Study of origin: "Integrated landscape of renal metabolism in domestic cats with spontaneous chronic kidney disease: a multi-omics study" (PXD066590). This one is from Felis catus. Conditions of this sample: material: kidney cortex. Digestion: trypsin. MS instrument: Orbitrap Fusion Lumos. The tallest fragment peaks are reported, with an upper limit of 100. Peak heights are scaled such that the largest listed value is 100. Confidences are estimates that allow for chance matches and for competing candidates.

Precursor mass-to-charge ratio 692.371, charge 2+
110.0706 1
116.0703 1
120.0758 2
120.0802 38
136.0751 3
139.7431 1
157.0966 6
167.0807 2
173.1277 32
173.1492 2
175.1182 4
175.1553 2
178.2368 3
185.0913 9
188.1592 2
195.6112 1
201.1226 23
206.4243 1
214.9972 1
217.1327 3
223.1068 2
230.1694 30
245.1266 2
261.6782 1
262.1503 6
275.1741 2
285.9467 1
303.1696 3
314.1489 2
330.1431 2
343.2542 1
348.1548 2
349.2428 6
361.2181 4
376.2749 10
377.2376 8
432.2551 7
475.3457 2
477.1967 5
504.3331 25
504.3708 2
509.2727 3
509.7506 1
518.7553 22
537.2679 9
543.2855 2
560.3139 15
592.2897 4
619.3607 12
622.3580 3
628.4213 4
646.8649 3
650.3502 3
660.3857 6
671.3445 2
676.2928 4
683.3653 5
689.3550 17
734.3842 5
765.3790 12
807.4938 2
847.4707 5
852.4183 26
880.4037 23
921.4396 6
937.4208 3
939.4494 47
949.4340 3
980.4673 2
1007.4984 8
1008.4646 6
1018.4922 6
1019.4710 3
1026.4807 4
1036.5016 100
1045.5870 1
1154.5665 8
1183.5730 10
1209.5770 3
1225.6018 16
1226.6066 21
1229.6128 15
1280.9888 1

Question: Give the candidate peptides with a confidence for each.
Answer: [TMT6plex]-FC[Carbamidomethyl]LDN[Deamidated]GAK[TMT6plex]
Confidence: very strong
Close rivals: nothing close

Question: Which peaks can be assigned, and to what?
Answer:
376.2749: y1
504.3331: y3
619.3607: y4
734.3842: y5
847.4707: y6
1007.4984: y7
377.2376: b1
537.2679: b2
650.3502: b3
765.3790: b4
880.4037: b5
937.4208: b6
1008.4646: b7
349.2428: a1
509.2727: a2
622.3580: a3
980.4673: a7
683.3653: parent-H2O++
120.0802: imm(F)
230.1694: tag ion

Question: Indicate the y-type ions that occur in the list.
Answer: y1, y3, y4, y5, y6 and y7.

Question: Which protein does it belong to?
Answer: Phosphoglycerate kinase (PGK1, A0ABI7VS88), residues 49 to 56.